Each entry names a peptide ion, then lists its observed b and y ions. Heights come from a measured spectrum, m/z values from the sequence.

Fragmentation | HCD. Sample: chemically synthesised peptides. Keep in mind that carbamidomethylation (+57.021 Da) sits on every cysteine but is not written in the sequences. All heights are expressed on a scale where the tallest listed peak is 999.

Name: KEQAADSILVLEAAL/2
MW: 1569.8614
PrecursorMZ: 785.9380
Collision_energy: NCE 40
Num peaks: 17
132.102 210 y1
203.139 230 y2
258.145 50 b2
274.176 40 y3
365.672 50 b7^2
403.219 10 y4
422.214 180 b8^2
457.241 70 b4
478.756 290 b9^2
528.278 220 b5
584.832 10 b11^2
643.305 160 b6
730.337 280 b7
843.421 969 b8
956.505 999 b9
1055.573 549 b10
1168.657 40 b11

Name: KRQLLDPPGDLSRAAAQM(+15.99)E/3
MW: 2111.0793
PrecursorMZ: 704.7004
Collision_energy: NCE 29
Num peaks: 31
148.060 150 y1
295.096 240 y2
320.219 20 b5^2
377.732 210 b6^2
423.154 20 y3
426.259 130 b7^2
474.785 60 b8^2
494.192 20 y4
503.296 20 b9^2
526.346 10 b4
560.809 50 b10^2
617.351 30 b11^2
631.296 80 y12^2
639.430 70 b5
660.867 10 b12^2
679.822 450 y13^2
738.918 20 b13^2
754.457 999 b6
774.436 30 b14^2
809.955 70 b15^2
845.473 130 b16^2
851.510 40 b7
879.399 30 y8
909.503 240 b17^2
983.020 30 b18^2
992.483 50 y9
1107.510 10 y10
1120.611 20 b10
1164.531 40 y11
1261.584 60 y12
1358.637 20 y13

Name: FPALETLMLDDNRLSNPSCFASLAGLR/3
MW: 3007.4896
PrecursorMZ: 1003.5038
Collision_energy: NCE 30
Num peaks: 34
175.119 437 y1
245.128 708 b2
316.166 999 b3
345.224 83 y3
416.262 104 y4
429.250 333 b4
558.292 416 b5
589.803 166 y11^2
616.378 146 y6
646.824 42 y12^2
659.340 146 b6
687.415 104 y7
772.424 146 b7
815.419 42 b14^2
824.933 42 y15^2
834.483 125 y8
881.954 708 y16^2
903.464 187 b8
939.468 500 y17^2
964.483 42 b17^2
994.514 146 y9
996.981 416 y18^2
1053.523 645 y19^2
1081.546 42 y10
1119.044 624 y20^2
1131.575 104 b10
1175.586 520 y21^2
1178.599 333 y11
1226.110 541 y22^2
1290.631 458 y23^2
1292.642 291 y12
1347.173 166 y24^2
1379.674 42 y13
1382.692 250 y25^2

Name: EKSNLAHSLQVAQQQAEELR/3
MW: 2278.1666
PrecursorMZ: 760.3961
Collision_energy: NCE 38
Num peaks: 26
173.092 40 b3^2
175.119 679 y1
258.145 170 b2
288.203 679 y2
322.174 40 b6^2
390.704 80 b7^2
417.246 350 y3
434.220 60 b8^2
490.762 140 b9^2
546.288 410 y4
554.791 260 b10^2
617.325 859 y5
643.341 70 b6
745.384 659 y6
780.400 150 b7
867.432 60 b8
873.442 969 y7
980.516 170 b9
1001.501 769 y8
1072.538 999 y9
1108.575 220 b10
1171.607 300 y10
1207.643 50 b11
1299.665 80 y11
1412.749 60 y12
1499.781 60 y13

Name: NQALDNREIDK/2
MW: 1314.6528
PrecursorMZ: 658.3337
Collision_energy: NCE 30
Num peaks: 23
147.113 350 y1
243.109 999 b2
262.140 460 y2
314.146 599 b3
375.224 130 y3
387.709 30 y6^2
427.230 70 b4
471.225 50 b8^2
501.764 40 y8^2
504.266 40 y4
537.283 210 y9^2
542.257 90 b5
585.281 40 b10^2
601.312 270 y10^2
660.367 50 y5
774.410 420 y6
812.401 60 b7
889.437 440 y7
941.444 160 b8
1002.521 559 y8
1054.528 330 b9
1073.559 949 y9
1169.555 320 b10

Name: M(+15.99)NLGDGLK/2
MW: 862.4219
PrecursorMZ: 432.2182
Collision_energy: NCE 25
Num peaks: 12
147.113 210 y1
260.197 30 y2
262.086 390 b2
301.679 20 y6^2
317.218 290 y3
375.170 210 b3
432.245 300 y4
489.267 999 y5
547.218 30 b5
602.351 569 y6
604.240 10 b6
716.394 280 y7

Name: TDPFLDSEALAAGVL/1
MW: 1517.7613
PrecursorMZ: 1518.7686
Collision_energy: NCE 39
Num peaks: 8
217.082 929 b2
314.135 929 b3
461.203 899 b4
574.287 999 b5
689.314 909 b6
905.389 250 b8
976.426 440 b9
1089.510 150 b10